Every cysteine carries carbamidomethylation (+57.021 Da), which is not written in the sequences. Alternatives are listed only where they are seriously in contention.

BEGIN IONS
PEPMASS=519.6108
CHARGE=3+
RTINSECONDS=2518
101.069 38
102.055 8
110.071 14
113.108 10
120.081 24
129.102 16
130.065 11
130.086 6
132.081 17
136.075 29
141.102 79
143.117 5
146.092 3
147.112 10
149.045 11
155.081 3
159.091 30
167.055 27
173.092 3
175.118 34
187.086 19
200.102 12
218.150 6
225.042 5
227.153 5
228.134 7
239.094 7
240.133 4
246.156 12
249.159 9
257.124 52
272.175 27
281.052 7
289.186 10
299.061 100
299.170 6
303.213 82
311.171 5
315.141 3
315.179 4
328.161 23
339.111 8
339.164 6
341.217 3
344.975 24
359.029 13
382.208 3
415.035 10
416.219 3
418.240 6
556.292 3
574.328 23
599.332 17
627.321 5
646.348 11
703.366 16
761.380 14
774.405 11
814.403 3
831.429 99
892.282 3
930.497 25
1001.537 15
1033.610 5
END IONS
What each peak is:
175.118: y1
303.213: y2
418.240: y3
574.328: y5
703.366: y6
774.405: y7
831.429: y8
416.219: y8²⁺
930.497: y9
1001.537: y10
556.292: b5
627.321: b6
814.403: y8-NH3
272.175: a2
599.332: a6
228.134: int(AVG)
257.124: int(GAQ)
299.170: int(QAV)
328.161: int(GAQA)
101.069: imm. Q
102.055: imm. E
159.091: imm. W
Best candidate: LWGAQAVGAEGVDKR
Match confidence: 99%
Calculated mass: 1555.8107 Da
Error: -0.1 ppm
Intensity explained: 48%
Neutral mass: 1555.811 Da

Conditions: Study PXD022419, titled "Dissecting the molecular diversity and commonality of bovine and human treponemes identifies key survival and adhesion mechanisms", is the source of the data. Conditions of this sample: material: cell pellet. The digest was prepared with trypsin. Instrument used: Q Exactive.